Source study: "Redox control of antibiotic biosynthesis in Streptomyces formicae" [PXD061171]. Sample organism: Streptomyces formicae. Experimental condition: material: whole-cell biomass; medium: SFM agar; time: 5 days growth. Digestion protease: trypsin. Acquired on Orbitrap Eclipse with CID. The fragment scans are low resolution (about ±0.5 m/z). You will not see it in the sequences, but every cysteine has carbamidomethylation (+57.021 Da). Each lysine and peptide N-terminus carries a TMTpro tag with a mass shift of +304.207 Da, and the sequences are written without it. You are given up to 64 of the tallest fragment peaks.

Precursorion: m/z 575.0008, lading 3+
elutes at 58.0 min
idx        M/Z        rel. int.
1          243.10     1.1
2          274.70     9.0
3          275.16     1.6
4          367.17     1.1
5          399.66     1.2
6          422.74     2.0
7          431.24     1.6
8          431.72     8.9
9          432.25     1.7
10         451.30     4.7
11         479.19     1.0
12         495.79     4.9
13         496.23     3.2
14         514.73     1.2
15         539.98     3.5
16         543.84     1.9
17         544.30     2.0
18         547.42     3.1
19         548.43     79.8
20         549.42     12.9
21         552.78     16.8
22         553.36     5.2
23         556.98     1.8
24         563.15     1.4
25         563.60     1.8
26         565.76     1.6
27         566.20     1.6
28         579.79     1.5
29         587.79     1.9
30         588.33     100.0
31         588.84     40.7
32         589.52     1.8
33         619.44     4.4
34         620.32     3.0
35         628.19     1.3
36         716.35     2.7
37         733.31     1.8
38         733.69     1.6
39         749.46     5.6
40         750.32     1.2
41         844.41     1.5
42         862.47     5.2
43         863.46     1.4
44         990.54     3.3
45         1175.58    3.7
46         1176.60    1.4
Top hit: SVEELQNAPK
Confidence in the match: 99%
Modifications: only the fixed ones; Molecular formula: C63[13C]14H129N15[15N]4O24; Precursor mass error: -0.2 ppm; Share of listed intensity explained: 74%; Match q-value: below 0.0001; Organism: Streptomyces formicae
Ions assigned: b(8)++ at 588.33, y(2) at 548.43, b(7)++ or y(7)++ at 552.78, y(2) iso1 at 549.42, y(2)++ at 274.70, b(5)++ or y(5)++ at 431.72, b(4) at 749.46, b(5) at 862.47, b(6)++ at 495.79, y(1) at 451.30, y(3) at 619.44, b(8) at 1175.58, b(6) at 990.54, y(4)-NH3 at 716.35, b(8) iso1 at 1176.60, b(5) iso1 at 863.46, b(4) iso1 at 750.32